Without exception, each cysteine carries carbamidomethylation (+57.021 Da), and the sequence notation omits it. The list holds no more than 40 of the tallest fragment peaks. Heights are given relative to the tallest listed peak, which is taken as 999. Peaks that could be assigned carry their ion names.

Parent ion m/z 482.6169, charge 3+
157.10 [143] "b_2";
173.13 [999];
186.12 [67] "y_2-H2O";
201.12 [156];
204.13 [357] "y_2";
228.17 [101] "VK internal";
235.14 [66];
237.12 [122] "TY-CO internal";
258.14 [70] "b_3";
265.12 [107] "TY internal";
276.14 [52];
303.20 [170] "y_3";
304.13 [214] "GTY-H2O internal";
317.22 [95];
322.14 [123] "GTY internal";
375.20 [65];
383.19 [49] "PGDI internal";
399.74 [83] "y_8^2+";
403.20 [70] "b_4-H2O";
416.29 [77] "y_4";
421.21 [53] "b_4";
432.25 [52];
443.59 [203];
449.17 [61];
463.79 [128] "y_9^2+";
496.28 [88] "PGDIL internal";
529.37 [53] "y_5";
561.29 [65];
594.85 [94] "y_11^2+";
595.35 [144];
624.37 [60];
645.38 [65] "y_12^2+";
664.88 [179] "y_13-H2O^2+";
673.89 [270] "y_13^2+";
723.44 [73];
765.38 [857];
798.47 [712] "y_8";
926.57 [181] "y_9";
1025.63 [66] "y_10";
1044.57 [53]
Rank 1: VGTYVKPGDILVGK 99%
Elemental formula: C67H112N16O19
Calculated mass: 1444.8290 Da
Mass error: -0.1 ppm
Matched intensity: 55%
Bonds covered: 10 of 13
Protein match: DNA-directed RNA polymerase subunit beta (rpoB, O67762)
Protein positions: 957-970
Organism: Aquifex aeolicus
Precursor neutral mass: 1444.829 Da
Residues whose order the peaks leave open: P7-D9, G13-K14

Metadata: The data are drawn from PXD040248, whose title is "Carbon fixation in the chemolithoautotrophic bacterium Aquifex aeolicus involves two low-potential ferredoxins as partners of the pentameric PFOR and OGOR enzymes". Source organism: Aquifex aeolicus. The sample: strain: VF5; material: cells; medium: SME mineral medium with thiosulfate under H2/CO2; time: late exponential phase; extract: total protein extract (5% SDS), S-Trap digestion. Peptides were produced with trypsin as the protease. The spectra come from Q Exactive, and fragmentation was by HCD.